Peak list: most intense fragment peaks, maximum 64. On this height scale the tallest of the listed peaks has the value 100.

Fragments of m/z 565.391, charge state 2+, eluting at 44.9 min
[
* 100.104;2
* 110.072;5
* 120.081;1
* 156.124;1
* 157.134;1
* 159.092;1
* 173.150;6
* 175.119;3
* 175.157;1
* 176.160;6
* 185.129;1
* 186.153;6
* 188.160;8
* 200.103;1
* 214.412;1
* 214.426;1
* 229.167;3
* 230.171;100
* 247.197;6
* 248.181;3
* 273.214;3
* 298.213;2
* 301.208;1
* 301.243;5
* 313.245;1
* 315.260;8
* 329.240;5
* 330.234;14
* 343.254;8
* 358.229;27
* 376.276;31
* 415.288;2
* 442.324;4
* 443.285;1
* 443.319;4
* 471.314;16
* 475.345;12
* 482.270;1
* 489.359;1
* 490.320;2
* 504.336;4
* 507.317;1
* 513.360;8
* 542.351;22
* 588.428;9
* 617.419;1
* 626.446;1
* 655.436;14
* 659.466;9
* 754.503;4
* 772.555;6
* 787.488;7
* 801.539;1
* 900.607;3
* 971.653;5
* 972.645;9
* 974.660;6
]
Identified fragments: 376.276 y1, 475.345 y2, 588.428 y3, 659.466 y4, 330.234 y4(2+), 772.555 y5, 415.288 y6(2+), 301.208 b1, 358.229 b2, 471.314 b3, 542.351 b4, 655.436 b5, 754.503 b6, 273.214 a1, 443.319 a3, 157.134 internal LA-28, 185.129 internal LA, 298.213 internal LAL, 230.171 intact tag
Candidate sequences:
#1 (+229.16)-AGLALVK(+229.16) - 0.99
Elemental formula: C47[13C]8H98N10[15N]2O12
Theoretical neutral mass: 1128.7636 Da
Share of listed intensity explained: 67%
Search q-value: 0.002
From protein: F-box/WD repeat-containing protein 9 (Fbxw9, F8VPX2)
Observed mass: 1128.767 Da
Order not shown by the fragments: none

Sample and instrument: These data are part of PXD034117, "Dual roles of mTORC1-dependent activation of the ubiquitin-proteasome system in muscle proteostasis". The biological source of the sample is Mus musculus. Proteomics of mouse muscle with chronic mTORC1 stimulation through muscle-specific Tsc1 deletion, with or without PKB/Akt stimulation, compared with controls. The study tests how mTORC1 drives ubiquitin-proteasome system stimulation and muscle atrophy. Recorded for this sample: material: skeletal muscle. The sample was digested using trypsin. Analysis was carried out on Q Exactive HF.